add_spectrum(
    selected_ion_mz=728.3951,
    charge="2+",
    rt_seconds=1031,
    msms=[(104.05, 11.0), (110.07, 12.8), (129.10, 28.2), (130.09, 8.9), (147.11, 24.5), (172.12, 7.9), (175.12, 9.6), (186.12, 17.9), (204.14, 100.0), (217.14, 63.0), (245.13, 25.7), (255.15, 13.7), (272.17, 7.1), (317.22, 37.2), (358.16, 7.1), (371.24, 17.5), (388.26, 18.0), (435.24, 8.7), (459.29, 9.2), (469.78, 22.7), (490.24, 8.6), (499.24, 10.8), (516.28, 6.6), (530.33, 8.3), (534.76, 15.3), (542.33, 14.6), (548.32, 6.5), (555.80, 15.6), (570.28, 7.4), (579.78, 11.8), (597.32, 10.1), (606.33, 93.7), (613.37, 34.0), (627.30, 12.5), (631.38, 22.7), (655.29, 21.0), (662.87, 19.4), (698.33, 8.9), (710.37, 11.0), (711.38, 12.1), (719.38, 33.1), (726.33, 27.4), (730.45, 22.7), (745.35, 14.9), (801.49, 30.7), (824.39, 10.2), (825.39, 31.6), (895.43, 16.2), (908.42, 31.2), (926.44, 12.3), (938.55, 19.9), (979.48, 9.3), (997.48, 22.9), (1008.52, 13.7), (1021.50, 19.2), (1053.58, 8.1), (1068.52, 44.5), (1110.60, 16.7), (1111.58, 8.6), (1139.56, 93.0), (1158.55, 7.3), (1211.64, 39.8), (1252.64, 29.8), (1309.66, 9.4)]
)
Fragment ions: y1 at 147.11 | y2 at 204.14 | y3 at 317.22 | y4 at 388.26 | y5 at 459.29 | y6 at 530.33 | y7 at 631.38 | y8 at 730.45 | y9 at 801.49 | y10 at 938.55 | y10++ at 469.78 | y11 at 1053.58 | y12 at 1110.60 | y12++ at 555.80 | y13 at 1211.64 | y13++ at 606.33 | y14++ at 662.87 | b2 at 245.13 | b6 at 655.29 | b7 at 726.33 | b8 at 825.39 | b9 at 926.44 | b10 at 997.48 | b10++ at 499.24 | b11 at 1068.52 | b11++ at 534.76 | b12 at 1139.56 | b12++ at 570.28 | b13 at 1252.64 | b14 at 1309.66 | y1-H2O at 129.10 | y1-NH3 at 130.09 | y2-H2O at 186.12 | y7-H2O at 613.37 | y13-H2O++ at 597.32 | b10-H2O at 979.48 | b10-H2O++ at 490.24 | a2 at 217.14 | a6 at 627.30 | a7 at 698.33 | p-H2O++ at 719.38 | imm. M at 104.05 | imm. H at 110.07
ID: MITGDHAVTAAAIGK (90%)
PTMs: none
Precursor mass error: +14.1 ppm
Bond coverage: 14 of 14
Protein: Cation-transporting ATPase, E1-E2 family (DVU_1993, Q72AJ9)
Residues: 574-588
Order not shown by the fragments: none

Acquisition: The study's record names Nitratidesulfovibrio vulgaris str. Hildenborough and Methanococcus maripaludis S2. Sample details: material: whole cells; medium: CCMA medium, anaerobic, 37 °C; time: stationary phase. The peptides come from proteins digested with trypsin. Measured on Orbitrap Exploris 480 (HCD).